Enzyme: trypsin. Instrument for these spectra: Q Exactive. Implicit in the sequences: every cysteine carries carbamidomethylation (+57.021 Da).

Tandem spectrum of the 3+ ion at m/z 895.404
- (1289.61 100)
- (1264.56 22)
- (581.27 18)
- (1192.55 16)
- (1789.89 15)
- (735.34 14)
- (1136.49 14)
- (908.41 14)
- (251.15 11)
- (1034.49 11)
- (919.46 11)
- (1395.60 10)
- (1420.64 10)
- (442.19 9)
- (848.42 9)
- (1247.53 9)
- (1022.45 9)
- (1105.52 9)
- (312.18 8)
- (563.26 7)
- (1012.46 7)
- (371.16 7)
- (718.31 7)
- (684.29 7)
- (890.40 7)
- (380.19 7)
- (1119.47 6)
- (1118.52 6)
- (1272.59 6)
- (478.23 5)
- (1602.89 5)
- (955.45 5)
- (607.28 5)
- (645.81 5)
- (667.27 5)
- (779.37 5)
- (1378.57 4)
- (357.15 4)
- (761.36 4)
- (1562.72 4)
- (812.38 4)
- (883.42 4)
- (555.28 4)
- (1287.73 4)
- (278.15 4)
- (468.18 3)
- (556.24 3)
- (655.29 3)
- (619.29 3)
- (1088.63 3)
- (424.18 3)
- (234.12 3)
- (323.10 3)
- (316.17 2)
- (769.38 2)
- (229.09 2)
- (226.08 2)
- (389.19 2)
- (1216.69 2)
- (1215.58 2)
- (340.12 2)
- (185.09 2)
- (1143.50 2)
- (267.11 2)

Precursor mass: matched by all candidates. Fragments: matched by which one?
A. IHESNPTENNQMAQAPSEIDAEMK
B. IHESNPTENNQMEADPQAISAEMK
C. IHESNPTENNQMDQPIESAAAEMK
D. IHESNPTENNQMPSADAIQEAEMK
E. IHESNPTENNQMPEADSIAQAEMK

IHESNPTENNQMPSADAIQEAEMK, labeled D. Matched b and y ions by option: 13 for A, 13 for B, 13 for C, 20 for D and 14 for E.

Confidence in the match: near certain
Ion assignments:
internal-PS 185.09
internal-NN 229.09
b2 251.15
internal-HE 267.11
y2 278.15
internal-NNQ 357.15
internal-PSAD 371.16
b3 380.19
y3-H2O 389.19
internal-NPTE 442.19
internal-HESN 468.18
y4 478.23
internal-PSADAI 555.28
internal-PTENN 556.24
b5-H2O 563.26
b5 581.27
y5 607.28
internal-PTENNQ 684.29
y6-NH3 718.31
y6 735.34
b7-H2O 761.36
b7 779.37
y7 848.42
b8-H2O 890.40
b8 908.41
y8 919.46
b9 1022.45
y9 1034.49
y10 1105.52
b10-NH3 1119.47
b10 1136.49
y11 1192.55
b11-NH3 1247.53
b11 1264.56
y12-NH3 1272.59
y12 1289.61
b12-NH3 1378.57
b12 1395.60
y13 1420.64